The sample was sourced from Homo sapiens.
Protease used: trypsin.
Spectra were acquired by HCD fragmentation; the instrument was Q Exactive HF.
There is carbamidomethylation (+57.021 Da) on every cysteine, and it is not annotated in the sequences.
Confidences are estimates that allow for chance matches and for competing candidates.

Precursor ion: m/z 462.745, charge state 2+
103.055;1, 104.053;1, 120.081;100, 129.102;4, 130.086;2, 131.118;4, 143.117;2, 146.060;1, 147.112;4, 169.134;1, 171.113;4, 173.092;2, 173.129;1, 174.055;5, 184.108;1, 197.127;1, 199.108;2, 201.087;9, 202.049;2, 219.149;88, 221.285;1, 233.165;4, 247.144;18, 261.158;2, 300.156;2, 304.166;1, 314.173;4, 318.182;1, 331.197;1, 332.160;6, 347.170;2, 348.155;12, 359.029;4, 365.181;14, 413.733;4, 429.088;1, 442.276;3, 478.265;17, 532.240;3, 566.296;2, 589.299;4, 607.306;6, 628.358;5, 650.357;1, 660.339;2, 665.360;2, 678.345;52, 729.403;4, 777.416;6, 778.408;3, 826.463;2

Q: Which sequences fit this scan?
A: FVAELW[Dioxidation]K
Match probability: 0.90

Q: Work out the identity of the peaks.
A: 120.08 F immonium, 129.10 y_1-H2O, 130.09 y_1-NH3, 143.12 int. VA-CO, 147.11 y_1, 171.11 int. VA, 173.09 int. AE-CO, 201.09 int. AE, 219.15 a_2, 247.14 b_2, 300.16 int. VAE, 304.17 int. LW[Dioxidation]-CO, 314.17 int. AEL, 318.18 b_3, 332.16 int. LW[Dioxidation], 347.17 y_2-H2O, 348.16 y_2-NH3, 365.18 y_2, 478.27 y_3, 532.24 int. AELW[Dioxidation], 589.30 y_4-H2O, 607.31 y_4, 660.34 y_5-H2O, 678.35 y_5, 777.42 y_6